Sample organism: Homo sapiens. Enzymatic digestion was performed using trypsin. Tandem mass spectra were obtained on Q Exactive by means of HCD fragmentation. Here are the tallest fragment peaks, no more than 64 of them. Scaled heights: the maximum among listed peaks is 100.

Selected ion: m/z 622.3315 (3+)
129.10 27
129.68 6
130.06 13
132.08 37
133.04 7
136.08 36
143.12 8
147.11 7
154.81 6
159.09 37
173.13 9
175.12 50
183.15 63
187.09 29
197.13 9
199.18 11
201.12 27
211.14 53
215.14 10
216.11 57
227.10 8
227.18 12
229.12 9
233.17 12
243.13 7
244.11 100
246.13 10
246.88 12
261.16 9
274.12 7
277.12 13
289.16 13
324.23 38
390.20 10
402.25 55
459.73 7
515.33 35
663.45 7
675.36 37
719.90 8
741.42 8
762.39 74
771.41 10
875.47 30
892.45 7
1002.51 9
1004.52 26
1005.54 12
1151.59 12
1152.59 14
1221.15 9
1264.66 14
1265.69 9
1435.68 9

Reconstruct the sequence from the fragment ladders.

Precursor record: m/z 622.3315 | charge 3+ | neutral mass 1863.973 Da.

y series (read from the C-terminus; start 19.018, water plus a proton):
y1 175.12: +156.10 = R
y2 289.16: +114.04 = N
y3 402.25: +113.09 = L/I
y4 515.33: +113.08 = L/I
y5 675.36: +160.03 = C(+57.02)
y6 762.39: +87.03 = S
y7 875.47: +113.08 = L/I
y8 1004.52: +129.05 = E
y9 1151.59: +147.07 = F
y10 1264.66: +113.07 = L/I
Gap from the last y ion to MH+: 600.32 = a gap, not read here

Reading, N- to C-terminus: {600.32}LFELSC[Carbamidomethyl]LLNR (unresolved stretches are given as masses). Mass does not tell L from I, so L stands for either.

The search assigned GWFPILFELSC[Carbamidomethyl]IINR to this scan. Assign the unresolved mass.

The gap of 600.32 is GWFPI, calculated 600.306.
The whole peptide comes to 1863.971 Da, against 1863.973 measured.

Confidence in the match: 99%
Identified fragments: b2 at 244.11, y6 at 762.39, int. PI-CO at 183.15, a2 at 216.11, y3 at 402.25, int. PI at 211.14, y1 at 175.12, int. PIL at 324.23, immonium W at 159.09, y5 at 675.36, y4 at 515.33, y7 at 875.47, int. LS at 201.12, y8 at 1004.52, y9 13C at 1152.59, y10 at 1264.66, int. FE at 277.12, y2 at 289.16, y9 at 1151.59, int. LF-CO at 233.17, int. IL at 227.18, int. IL-CO at 199.18, int. EL-CO at 215.14, int. C[Carbamidomethyl]I-CO at 246.13, int. LFE at 390.20, int. LF at 261.16, int. LS-CO at 173.13, int. EL at 243.13, immonium C(cam) at 133.04, int. C[Carbamidomethyl]I at 274.12